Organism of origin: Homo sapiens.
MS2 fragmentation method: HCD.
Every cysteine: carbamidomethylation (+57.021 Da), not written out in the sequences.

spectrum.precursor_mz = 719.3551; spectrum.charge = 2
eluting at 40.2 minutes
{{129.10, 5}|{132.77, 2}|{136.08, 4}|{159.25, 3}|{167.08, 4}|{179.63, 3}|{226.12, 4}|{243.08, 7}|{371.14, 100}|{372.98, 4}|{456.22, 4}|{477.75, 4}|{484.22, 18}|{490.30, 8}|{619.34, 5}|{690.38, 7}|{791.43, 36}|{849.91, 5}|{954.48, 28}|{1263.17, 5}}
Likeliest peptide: [Gln->pyro-Glu]-QMQLYTAETNKK
Certainty: near certain
Elemental formula: C62H100N16O21S; Calculated monoisotopic mass: 1436.6970 Da; Precursor mass error: -0.9 ppm; Explained intensity: 88%; Bond coverage: 7 of 11; Stretches of unproven order: Q1-M2, T9-K12
Fragment annotation: y(1)-H2O at 129.10; imm Y at 136.08; b(2) at 243.08; b(3) at 371.14; a(4) at 456.22; y(8)++ at 477.75; b(4) at 484.22; y(4) at 490.30; y(5) at 619.34; y(6) at 690.38; y(7) at 791.43; y(8) at 954.48